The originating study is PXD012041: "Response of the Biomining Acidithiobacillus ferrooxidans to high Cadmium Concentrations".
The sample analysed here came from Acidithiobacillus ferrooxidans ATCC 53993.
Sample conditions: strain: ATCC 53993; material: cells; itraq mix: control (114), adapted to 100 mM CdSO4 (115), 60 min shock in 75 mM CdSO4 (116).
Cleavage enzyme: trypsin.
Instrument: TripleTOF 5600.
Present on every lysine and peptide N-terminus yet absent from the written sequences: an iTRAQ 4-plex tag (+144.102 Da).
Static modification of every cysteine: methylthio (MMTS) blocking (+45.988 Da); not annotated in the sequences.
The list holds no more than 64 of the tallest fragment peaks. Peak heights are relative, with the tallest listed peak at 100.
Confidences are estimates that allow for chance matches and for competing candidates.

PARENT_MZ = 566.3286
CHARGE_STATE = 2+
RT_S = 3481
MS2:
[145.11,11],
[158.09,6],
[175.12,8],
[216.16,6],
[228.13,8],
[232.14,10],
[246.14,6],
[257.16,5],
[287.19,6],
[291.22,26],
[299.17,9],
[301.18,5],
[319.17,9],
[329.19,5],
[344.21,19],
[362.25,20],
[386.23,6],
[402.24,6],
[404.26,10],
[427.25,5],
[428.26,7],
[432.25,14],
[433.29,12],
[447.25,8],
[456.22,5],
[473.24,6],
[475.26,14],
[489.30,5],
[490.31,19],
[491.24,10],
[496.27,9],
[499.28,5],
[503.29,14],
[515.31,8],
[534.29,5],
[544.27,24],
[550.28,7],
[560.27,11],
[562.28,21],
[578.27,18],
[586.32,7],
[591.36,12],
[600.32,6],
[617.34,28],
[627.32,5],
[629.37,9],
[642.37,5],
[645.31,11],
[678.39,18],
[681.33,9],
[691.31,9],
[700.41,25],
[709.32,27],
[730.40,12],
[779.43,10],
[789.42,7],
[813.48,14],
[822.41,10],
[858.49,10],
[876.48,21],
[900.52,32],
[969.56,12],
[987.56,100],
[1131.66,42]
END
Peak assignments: y1 = 175.12; y3 = 402.24; y5 = 629.37; y6 = 700.41; y7 = 813.48; y8 = 900.52; b1 = 232.14; b2 = 319.17; b3 = 432.25; b4 = 503.29; b5 = 617.34; b7 = 858.49; y1-NH3 = 158.09; y2-NH3 = 257.16; b5-NH3 = 600.32; a3 = 404.26; precursor = 1131.66; int. LAN = 299.17
Putative peptide: SSLANLQVR 99%
Modifications: only the fixed ones
Molecular formula: C45[13C]3H86N15[15N]O15
Monoisotopic mass: 1130.6530 Da
Share of listed intensity explained: 30%
Bond coverage: 8 of 8
Measured neutral mass: 1130.643 Da
Order taken from the database: none